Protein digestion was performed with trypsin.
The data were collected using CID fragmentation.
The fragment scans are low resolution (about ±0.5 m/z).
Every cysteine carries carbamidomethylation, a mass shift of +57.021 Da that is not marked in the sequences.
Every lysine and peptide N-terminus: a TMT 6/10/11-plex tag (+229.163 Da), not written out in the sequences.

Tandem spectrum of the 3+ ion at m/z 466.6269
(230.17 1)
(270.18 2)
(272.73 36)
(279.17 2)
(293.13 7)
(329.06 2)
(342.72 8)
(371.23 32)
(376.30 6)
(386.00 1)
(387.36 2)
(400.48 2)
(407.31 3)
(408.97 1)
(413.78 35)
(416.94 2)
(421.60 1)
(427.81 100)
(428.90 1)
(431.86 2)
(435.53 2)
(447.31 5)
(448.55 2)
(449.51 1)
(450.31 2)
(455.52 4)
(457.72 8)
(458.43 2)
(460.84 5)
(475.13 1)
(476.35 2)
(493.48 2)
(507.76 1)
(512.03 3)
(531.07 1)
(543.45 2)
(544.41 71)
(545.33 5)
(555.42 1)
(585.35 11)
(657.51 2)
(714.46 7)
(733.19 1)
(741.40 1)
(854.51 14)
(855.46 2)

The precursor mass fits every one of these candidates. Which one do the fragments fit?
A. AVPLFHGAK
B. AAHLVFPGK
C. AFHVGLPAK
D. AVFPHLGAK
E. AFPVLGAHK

C.

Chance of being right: 99%
Ions assigned:
mz,ion
376.30,y1 +K
447.31,y2 +A
544.41,y3 +P
272.73,y3(2+)
657.51,y4 +L
714.46,y5 +G
407.31,y6(2+) +V
585.35,b3 +AFH
293.13,b3(2+)
342.72,b4(2+) +V
741.40,b5 +G
371.23,b5(2+)
854.51,b6 +L
427.81,b6(2+)
512.03,b8(2+) +PA
460.84,parent-18(3+)
545.33,y3 iso1
855.46,b6 iso1